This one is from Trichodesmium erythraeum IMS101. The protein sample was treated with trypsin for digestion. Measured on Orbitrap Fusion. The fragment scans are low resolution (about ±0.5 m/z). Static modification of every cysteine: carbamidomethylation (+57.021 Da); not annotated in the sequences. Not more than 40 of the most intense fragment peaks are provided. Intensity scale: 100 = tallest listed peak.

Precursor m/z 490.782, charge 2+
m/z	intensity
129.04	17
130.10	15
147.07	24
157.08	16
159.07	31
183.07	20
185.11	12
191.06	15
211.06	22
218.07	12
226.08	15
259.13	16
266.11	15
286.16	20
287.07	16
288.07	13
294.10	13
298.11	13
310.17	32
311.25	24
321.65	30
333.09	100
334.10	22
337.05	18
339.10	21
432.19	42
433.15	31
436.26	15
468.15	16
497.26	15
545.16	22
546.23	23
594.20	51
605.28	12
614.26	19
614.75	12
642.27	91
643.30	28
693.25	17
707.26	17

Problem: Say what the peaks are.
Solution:
y1 +K: 147.07
y2 +W: 333.09
y3 +V: 432.19
y4 +L: 545.16
y5 +P: 642.27
y5(2+): 321.65
b2 +(pyro)-QN: 226.08
b3 +L: 339.10
b4 +P: 436.26
y1-H2O: 129.04
W immonium: 159.07
y5 iso1: 643.30

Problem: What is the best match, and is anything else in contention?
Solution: (pyro)-QNLPLVWK
Confidence in the match: high
Alternatives: none

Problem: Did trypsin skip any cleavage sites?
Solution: Missed cleavages: none.